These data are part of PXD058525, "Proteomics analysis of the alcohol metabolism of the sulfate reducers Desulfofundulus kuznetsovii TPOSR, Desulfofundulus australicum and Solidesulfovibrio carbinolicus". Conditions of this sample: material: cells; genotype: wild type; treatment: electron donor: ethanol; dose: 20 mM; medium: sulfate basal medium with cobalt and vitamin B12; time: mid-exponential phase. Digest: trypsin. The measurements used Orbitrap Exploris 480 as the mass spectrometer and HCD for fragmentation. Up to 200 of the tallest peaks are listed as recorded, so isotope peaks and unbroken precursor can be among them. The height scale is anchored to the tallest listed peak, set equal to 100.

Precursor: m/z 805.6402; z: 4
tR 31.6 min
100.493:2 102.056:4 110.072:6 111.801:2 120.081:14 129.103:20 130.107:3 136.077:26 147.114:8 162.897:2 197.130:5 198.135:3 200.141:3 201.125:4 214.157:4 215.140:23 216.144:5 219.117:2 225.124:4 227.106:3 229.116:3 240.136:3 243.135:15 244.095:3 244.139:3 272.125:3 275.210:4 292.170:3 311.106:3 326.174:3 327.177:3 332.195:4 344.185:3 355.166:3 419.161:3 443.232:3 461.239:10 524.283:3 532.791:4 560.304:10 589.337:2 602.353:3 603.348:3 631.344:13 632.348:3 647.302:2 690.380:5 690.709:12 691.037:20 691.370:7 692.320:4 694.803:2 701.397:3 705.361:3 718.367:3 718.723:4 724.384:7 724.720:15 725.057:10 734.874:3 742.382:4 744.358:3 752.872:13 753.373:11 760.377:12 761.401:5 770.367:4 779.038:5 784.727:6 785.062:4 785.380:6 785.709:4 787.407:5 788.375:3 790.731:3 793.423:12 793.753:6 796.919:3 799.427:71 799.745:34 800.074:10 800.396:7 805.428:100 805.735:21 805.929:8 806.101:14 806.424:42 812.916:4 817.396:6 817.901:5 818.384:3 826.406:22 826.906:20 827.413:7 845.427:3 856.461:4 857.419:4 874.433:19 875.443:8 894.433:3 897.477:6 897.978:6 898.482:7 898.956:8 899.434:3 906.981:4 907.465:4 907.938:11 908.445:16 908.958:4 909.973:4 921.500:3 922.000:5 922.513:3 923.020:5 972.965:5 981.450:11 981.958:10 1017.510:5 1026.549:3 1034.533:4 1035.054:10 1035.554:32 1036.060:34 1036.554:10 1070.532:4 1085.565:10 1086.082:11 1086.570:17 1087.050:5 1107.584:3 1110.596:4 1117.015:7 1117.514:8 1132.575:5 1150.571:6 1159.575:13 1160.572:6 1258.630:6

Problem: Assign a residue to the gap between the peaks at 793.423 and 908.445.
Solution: They sit 115.022 apart, and that matches aspartate (D) (residue mass 115.027).

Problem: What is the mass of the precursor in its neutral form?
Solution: 3218.532 Da, from (m/z − 1.00728) × 4.

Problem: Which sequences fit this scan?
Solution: EIIDGKHDELPEGAFYM[Oxidation]VGDINEAVENAK
Reliability: 99%

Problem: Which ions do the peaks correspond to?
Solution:
mz,ion
147.11,y1
332.20,y3
461.24,y4
560.30,y5
631.34,y6
760.38,y7
874.43,y8
1159.58,y11
1258.63,y12
243.14,b2
793.42,b7
908.45,b8
1150.57,b10
752.87,b14^2+
826.41,b15^2+
907.94,b16^2+
981.45,b17^2+
1117.02,b20^2+
129.10,y1-18
200.14,y2-18
201.13,y2-17
443.23,y4-18
742.38,y7-18
225.12,b2-18
1132.58,b10-18
744.36,b14-17^2+
817.40,b15-18^2+
899.43,b16-17^2+
102.06,a1
215.14,a2
272.13,VGD internal
419.16,M[Oxidation]VGD internal
110.07,H immonium
120.08,F immonium
136.08,Y immonium
130.11,y1-18 isotope
216.14,a2 isotope
244.14,b2 isotope
632.35,y6 isotope
753.37,b14^2+ isotope
817.90,b15-18^2+ isotope
826.91,b15^2+ isotope
827.41,b15^2+ 2nd isotope
875.44,y8 isotope
981.96,b17^2+ isotope
1117.51,b20^2+ isotope
1160.57,y11 isotope

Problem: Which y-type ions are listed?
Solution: y1, y3, y4, y5, y6, y7, y8, y11 and y12.

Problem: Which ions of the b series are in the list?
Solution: b2, b7, b8, b10, b14, b15, b16, b17 and b20.